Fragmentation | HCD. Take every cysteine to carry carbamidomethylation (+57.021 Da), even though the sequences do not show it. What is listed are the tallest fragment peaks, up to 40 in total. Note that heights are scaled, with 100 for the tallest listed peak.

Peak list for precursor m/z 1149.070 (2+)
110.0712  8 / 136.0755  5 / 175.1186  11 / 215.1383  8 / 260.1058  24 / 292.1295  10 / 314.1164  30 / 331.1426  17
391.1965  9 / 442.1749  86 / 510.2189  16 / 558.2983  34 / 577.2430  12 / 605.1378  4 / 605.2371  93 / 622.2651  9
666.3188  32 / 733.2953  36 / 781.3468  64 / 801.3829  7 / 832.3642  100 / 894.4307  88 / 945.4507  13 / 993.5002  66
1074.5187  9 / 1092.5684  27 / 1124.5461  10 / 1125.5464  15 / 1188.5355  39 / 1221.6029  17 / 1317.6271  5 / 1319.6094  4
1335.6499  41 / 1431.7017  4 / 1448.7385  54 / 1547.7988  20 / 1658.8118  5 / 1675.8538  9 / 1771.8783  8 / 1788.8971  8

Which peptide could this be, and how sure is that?
QAMQYQVLNEVVIDRGPSSY
P(correct): 90%

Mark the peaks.
y5 = 510.22 | y6 = 666.32 | y7 = 781.35 | y8 = 894.43 | y9 = 993.50 | y10 = 1092.57 | y11 = 1221.60 | y12 = 1335.65 | y13 = 1448.74 | y14 = 1547.80 | y15 = 1675.85 | b3 = 331.14 | b5 = 622.27 | y13-NH3 = 1431.70 | b3-NH3 = 314.12 | b4-NH3 = 442.17 | b5-NH3 = 605.24 | b6-NH3 = 733.30 | b7-NH3 = 832.36 | b8-NH3 = 945.45 | b10-NH3 = 1188.54 | int MQ = 260.11 | int QY = 292.13 | int YQV = 391.20 | imm. Y = 136.08

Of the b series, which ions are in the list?
b3 and b5.